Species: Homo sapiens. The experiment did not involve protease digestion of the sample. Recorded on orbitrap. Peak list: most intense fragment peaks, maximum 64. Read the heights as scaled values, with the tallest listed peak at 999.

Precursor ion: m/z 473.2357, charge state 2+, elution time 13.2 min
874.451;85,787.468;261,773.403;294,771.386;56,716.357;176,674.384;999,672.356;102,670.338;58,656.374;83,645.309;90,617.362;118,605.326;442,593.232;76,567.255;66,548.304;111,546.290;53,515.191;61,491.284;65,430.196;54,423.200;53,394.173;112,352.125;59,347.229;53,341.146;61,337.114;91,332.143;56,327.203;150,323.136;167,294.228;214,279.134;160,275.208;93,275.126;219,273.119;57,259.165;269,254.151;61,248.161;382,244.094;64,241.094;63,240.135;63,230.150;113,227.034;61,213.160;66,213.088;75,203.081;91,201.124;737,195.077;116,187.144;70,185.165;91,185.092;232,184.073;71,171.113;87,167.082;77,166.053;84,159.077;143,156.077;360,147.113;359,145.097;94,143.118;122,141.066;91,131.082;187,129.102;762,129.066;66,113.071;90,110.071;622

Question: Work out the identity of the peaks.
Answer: 129.102 -> y1-H2O; 605.326 -> y7; 248.161 -> y2; 147.113 -> y1; 185.092 -> a2; 716.357 -> y8-NH3; 323.136 -> b3-H2O; 195.077 -> b2-H2O; 230.150 -> y2-H2O; 548.304 -> y6; 213.088 -> b2; 491.284 -> y5; 341.146 -> b3; 347.229 -> y3

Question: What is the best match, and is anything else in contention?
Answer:
1) (pyro)-QTQGGGSVTK 99%